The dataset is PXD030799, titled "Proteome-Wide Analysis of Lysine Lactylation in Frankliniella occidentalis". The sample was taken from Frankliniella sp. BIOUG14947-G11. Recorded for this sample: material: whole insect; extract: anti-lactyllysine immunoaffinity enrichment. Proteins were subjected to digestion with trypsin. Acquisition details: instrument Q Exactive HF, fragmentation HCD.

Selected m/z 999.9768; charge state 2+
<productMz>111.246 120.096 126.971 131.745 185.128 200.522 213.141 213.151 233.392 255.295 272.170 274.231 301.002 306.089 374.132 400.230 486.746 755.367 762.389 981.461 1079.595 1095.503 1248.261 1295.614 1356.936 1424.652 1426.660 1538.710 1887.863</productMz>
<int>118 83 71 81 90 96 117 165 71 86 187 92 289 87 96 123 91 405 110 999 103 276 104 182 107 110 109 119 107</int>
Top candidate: ALEFNEK(lac)NPEPEEGAPR
Certainty: 90%
Not ruled out: nothing close
Modifications: lactylation on K7; Chemical formula: C86H131N23O32; Matched intensity: 53%; Bond coverage: 9 of 16; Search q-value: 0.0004; Observed mass: 1997.939 Da; Order taken from the database: A1-L2, E3-F4, P9-E10, P11-E13, G14-A15, P16-R17
Peak identities: 185.128 (b2), 272.170 (y2), 400.230 (y4), 755.367 (y7), 981.461 (y9), 1095.503 (y10), 1295.614 (y11), 1424.652 (y12), 1538.710 (y13)